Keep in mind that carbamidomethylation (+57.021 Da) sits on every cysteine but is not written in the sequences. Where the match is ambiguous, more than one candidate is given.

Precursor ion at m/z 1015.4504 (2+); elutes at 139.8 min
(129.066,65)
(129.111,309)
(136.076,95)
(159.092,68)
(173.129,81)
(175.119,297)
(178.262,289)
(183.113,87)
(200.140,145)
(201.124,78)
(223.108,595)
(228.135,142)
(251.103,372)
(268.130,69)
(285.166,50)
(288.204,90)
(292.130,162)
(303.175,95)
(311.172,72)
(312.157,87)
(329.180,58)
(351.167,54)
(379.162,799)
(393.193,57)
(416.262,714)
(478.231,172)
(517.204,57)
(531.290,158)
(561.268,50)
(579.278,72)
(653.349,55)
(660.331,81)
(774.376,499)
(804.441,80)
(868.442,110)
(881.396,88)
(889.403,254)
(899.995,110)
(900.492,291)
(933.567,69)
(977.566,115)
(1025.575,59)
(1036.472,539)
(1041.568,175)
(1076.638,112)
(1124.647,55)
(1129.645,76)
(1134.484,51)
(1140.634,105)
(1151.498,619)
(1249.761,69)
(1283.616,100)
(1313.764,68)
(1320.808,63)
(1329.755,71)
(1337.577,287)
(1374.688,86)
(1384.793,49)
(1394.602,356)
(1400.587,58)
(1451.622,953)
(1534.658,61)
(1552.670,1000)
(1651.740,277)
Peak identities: 175.119 -> y1 | 288.204 -> y2 | 416.262 -> y4 | 531.290 -> y5 | 660.331 -> y6 | 774.376 -> y7 | 889.403 -> y8 | 1036.472 -> y9 | 1151.498 -> y10 | 1337.577 -> y11 | 1394.602 -> y12 | 1451.622 -> y13 | 1552.670 -> y14 | 1651.740 -> y15 | 251.103 -> b2 | 379.162 -> b3 | 478.231 -> b4 | 579.278 -> b5 | 1534.658 -> y14-H2O | 881.396 -> y16-H2O++ | 561.268 -> b5-H2O | 223.108 -> a2 | 351.167 -> a3 | 129.066 -> internal-GA | 173.129 -> internal-VT-CO | 183.113 -> internal-VT-H2O | 200.140 -> internal-QV-CO | 201.124 -> internal-VT | 228.135 -> internal-QV | 292.130 -> internal-YQ | 136.076 -> immonium Y | 159.092 -> immonium W
Proposed sequence: SYQVTGGWDFDNEDGAIR
Est. probability: 99%
Runners-up: none
Molecular formula: C88H124N24O32 | Error: +2.4 ppm | Backbone bonds with an ion: 15 of 17 | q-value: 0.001 | Protein match: Porin (ropAch2, Q2K7H2) | Location: 211-228 | Species: Rhizobium etli

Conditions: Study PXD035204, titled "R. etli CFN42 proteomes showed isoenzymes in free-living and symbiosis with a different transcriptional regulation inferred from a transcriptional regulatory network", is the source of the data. Source species: Rhizobium etli CFN 42. Sample details: strain: CFN42; material: free-living cells; setting: free-living culture; time: 6 h growth; medium: minimal medium with ammonium chloride and succinate. Protease for the digest: trypsin. Spectra were acquired by HCD fragmentation; the instrument was LTQ.